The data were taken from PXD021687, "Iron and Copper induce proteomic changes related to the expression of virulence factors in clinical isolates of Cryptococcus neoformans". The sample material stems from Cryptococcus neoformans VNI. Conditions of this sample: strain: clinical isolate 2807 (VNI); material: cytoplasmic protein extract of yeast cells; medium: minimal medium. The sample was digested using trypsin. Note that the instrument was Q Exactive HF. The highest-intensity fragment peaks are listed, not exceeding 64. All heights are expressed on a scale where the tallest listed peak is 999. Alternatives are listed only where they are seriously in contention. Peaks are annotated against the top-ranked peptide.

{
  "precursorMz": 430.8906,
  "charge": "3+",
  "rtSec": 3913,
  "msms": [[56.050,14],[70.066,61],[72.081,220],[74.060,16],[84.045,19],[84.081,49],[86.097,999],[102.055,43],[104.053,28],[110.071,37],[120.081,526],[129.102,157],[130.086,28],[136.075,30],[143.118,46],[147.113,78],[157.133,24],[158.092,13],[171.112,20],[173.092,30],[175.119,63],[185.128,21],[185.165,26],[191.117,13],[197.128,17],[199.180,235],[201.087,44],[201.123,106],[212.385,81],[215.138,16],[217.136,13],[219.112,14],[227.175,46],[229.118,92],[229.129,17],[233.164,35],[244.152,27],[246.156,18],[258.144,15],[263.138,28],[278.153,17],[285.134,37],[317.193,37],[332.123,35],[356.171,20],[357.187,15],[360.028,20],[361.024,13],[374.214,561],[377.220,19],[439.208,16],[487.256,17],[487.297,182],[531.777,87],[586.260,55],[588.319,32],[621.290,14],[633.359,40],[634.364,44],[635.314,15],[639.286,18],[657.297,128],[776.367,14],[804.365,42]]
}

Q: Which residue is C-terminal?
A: Arginine, i.e. R.

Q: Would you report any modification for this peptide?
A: The answer is no.

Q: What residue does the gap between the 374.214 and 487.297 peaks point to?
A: The gap amounts to 113.083; the matching residue is leucine or isoleucine (L/I) at residue mass 113.084.

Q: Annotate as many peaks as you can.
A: y1 +R 175.119; y2 +A 246.156; y3 +A 317.193; y4 +G 374.214; y5 +L 487.297; y5^2 244.152; y6 +F 634.364; b2 +HF 285.134; b3 +A 356.171; b5 +TE 586.260; b6 +A 657.297; b7 +F 804.365; y1-NH3 158.092; y2-NH3 229.129; y4-NH3 357.187; b4-H2O 439.208; b6-H2O 639.286; a7 776.367; internal LG-CO 143.118; internal LG 171.112; internal AT 173.092; internal FA-CO 191.117; internal EA 201.087; internal FA 219.112; imm T 74.060; imm E-H2O 84.045; imm L/I 86.097; imm E 102.055; imm H 110.071; imm F 120.081

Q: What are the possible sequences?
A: HFATEAFLGAAR - very strong, 99%

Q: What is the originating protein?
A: Uncharacterized protein (CNAG_04801, J9W087), residues 214 to 225.

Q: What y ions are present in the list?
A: y1, y2, y3, y4, y5 and y6.

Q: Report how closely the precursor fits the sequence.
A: Calc. m/z 430.8912, error -1.3 ppm.

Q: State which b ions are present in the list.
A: b2, b3, b5, b6 and b7.